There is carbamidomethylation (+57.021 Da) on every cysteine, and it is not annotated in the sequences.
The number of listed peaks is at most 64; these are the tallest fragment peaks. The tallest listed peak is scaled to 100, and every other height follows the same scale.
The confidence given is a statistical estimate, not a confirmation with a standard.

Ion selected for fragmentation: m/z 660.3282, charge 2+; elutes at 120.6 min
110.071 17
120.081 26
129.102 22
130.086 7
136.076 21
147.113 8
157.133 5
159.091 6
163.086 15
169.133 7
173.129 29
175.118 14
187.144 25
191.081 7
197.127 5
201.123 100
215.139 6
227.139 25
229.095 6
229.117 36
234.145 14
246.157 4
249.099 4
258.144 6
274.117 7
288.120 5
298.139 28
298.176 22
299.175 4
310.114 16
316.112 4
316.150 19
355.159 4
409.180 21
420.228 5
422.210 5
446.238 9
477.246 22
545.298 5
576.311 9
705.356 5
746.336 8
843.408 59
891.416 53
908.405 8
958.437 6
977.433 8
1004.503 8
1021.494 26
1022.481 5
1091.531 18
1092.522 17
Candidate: DLSIGEEVGWSK (99%)
Mods: none
Elemental formula: C58H90N14O21
Monoisotopic mass: 1318.6405 Da
Precursor mass error: +1.0 ppm
Precursor neutral mass: 1318.642 Da
Residues the ladder does not order: D1-L2, G5-E6
Marked peaks:
129.102 y1-H2O
130.086 y1-NH3
147.113 y1
159.091 Imm-W
201.123 a2
229.117 b2
234.145 y2
258.144 internal SIG
274.117 internal WS
298.139 b3-H2O
316.112 internal GEE
316.150 b3
420.228 y3
477.246 y4
576.311 y5
705.356 y6
843.408 b8
891.416 y8
1004.503 y9
1091.531 y10

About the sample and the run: Protease used: trypsin. The mass spectrometer was Q Exactive.